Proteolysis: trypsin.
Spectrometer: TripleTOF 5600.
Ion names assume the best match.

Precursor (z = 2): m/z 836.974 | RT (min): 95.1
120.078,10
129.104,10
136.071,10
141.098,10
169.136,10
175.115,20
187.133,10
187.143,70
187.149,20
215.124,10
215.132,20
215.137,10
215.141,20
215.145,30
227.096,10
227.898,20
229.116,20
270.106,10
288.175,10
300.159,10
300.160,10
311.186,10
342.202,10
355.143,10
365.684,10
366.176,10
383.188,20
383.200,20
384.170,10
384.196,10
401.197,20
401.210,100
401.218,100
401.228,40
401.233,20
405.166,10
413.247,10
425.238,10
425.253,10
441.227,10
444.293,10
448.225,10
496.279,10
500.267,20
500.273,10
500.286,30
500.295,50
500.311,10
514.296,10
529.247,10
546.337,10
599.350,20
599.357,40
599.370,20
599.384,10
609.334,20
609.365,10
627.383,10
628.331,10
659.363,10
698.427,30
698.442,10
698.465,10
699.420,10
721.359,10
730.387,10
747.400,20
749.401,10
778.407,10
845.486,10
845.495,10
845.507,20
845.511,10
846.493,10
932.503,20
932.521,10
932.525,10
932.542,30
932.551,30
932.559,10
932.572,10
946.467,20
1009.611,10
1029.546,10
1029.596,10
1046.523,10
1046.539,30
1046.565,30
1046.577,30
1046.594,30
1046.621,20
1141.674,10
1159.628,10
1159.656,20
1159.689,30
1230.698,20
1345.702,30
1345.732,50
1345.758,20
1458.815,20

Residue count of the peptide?
Its length is 15 residues.

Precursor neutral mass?
Mass (neutral) 1671.933 Da, computed as (m/z − 1.00728) × 2.

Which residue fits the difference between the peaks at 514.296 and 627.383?
Peak-to-peak difference 113.087; matches leucine or isoleucine (L/I), residue mass 113.084.

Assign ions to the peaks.
imm F	120.078
a2	187.143
b2	215.141
internal-LDA	300.159
y3-18	383.200
y3-17	384.196
y3	401.218
b4-18	425.238
internal-NSFV	448.225
b5-18	496.279
y4	500.286
b5	514.296
y5	599.350
a6	599.384
b6-18	609.365
b6	627.383
y6	698.427
y7	845.486
y8	932.521
y9-17	1029.546
y9	1046.565
y10	1159.656
y11	1230.698
y12	1345.702
y13	1458.815

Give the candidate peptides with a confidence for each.
TLLDALNSFVVVPER
Confidence: 0.99
Also possible: none close

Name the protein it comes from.
Elongation factor Tu, chloroplastic (CHLRE_12g498600v5, A0A2K3D3E1), residues 278 to 292 (shared; other genes: 2).

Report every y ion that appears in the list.
y3, y4, y5, y6, y7, y8, y9, y10, y11, y12 and y13.